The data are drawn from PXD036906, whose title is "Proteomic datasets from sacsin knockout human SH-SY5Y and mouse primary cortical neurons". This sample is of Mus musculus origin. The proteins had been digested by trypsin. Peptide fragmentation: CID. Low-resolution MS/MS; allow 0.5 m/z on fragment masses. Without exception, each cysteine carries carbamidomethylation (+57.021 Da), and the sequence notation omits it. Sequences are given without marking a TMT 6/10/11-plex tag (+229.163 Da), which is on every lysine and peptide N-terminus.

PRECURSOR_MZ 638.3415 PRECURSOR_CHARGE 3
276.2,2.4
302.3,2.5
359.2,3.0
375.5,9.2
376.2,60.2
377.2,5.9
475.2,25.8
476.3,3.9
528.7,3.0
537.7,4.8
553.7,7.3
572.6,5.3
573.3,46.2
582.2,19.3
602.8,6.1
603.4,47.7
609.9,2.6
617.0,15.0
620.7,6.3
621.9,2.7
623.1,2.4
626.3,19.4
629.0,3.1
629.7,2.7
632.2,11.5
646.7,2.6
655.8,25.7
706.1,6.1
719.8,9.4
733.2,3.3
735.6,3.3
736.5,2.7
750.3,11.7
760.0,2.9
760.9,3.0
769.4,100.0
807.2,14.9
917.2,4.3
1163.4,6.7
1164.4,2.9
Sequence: DETMTPSTAFQVK 99%
Modified residues: only the fixed ones; Precursor mass error: +0.5 ppm; Intensity explained: 81%; Protein's organism: Mus musculus; Stretches of unproven order: D1-M4, P6-A9
Ions assigned: 375.5 [y4^2] | 376.2 [y1] | 377.2 [y1 M+1] | 475.2 [y2] | 476.3 [y2 M+1] | 537.7 [b8-H2O^2] | 553.7 [y8^2] | 573.3 [b9-H2O^2] | 582.2 [b9^2] | 603.4 [y3] | 632.2 [p-H2O^3] | 646.7 [b10-H2O^2] | 655.8 [b10^2] | 706.1 [b4] | 719.8 [b11^2] | 750.3 [y4] | 769.4 [b12^2] | 807.2 [b5] | 1163.4 [b9] | 1164.4 [b9 M+1]